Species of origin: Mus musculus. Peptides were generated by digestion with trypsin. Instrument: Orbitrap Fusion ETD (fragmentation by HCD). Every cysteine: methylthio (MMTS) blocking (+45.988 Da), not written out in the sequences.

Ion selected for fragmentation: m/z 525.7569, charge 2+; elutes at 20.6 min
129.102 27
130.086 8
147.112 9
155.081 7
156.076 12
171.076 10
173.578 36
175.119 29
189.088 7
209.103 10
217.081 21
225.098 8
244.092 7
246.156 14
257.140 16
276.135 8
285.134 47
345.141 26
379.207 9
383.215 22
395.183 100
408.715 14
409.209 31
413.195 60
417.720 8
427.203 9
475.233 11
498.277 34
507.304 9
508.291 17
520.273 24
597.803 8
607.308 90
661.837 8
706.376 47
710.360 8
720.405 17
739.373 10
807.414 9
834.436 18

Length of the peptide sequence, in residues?
It contains 9 residues.

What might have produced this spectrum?
TDQVSHHAR (99%)

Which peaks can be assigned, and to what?
175.119: y(1)
189.088: a(2)
209.103: int(HA)
217.081: b(2)
225.098: int(SH)
244.092: int(DQ)
246.156: y(2)
345.141: b(3)
383.215: y(3)
408.715: y(7)-H2O^2
409.209: y(7)-NH3^2
417.720: y(7)^2
475.233: y(8)^2
520.273: y(4)
607.308: y(5)
706.376: y(6)
834.436: y(7)

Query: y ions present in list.
y1, y2, y3, y4, y5, y6, y7 and y8.

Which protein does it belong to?
Atlastin-2 (Atl2, Q6PA06), residues 571 to 579.

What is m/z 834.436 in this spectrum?
The signal at m/z 834.436 corresponds to y(7), namely the last 7 residues (QVSHHAR), charge 1+.

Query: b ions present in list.
b2 and b3.